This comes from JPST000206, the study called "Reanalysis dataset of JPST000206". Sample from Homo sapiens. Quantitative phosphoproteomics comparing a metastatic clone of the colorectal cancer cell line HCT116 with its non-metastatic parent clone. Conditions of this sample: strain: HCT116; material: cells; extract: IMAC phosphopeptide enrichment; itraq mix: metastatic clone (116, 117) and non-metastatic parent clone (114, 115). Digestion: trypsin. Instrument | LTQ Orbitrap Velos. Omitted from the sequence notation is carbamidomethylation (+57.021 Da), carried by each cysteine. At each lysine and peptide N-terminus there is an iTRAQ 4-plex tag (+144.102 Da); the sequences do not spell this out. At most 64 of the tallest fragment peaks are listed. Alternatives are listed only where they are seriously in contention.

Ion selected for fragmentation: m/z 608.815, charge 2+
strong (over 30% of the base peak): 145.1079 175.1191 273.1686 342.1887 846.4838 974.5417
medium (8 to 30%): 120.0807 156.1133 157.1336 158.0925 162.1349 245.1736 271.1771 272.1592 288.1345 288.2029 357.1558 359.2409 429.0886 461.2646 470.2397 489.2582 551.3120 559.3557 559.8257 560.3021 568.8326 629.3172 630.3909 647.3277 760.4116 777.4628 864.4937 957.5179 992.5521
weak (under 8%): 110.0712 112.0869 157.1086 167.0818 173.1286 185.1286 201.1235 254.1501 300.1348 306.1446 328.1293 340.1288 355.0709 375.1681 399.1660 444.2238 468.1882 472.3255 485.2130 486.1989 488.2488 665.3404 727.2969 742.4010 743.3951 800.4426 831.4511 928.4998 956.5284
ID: QS(+79.97)FASLALR
ID confidence: very strong
Modifications: phosphorylation on S2 | Molecular formula: C48[13C]3H86N14[15N]O17P | Monoisotopic mass: 1215.6135 Da | Backbone bonds with an ion: 8 of 8 | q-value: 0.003 | Protein's organism: Homo sapiens | Precursor neutral mass: 1215.615 Da | Order not shown by the fragments: none
Marked peaks: {"175.1191": "y(1)", "288.2029": "y(2)", "359.2409": "y(3)", "472.3255": "y(4)", "559.3557": "y(5)", "630.3909": "y(6)", "777.4628": "y(7)", "273.1686": "b(1)", "157.1086": "y(1)-H2O", "158.0925": "y(1)-NH3", "271.1771": "y(2)-NH3", "846.4838": "y(8)-H3PO4", "342.1887": "b(2)-H3PO4", "489.2582": "b(3)-H3PO4", "647.3277": "b(5)-H3PO4", "727.2969": "b(5)-H2O", "760.4116": "b(6)-H3PO4", "831.4511": "b(7)-H3PO4", "245.1736": "a(1)", "559.8257": "prec-H3PO4²⁺", "157.1336": "int. LA-CO", "173.1286": "int. SL-CO", "185.1286": "int. LA", "201.1235": "int. SL", "254.1501": "int. ASL-H2O", "272.1592": "int. ASL", "288.1345": "int. FAS-H2O", "306.1446": "int. FAS", "112.0869": "imm(R-NH3)", "120.0807": "imm(F)", "145.1079": "tag ion"}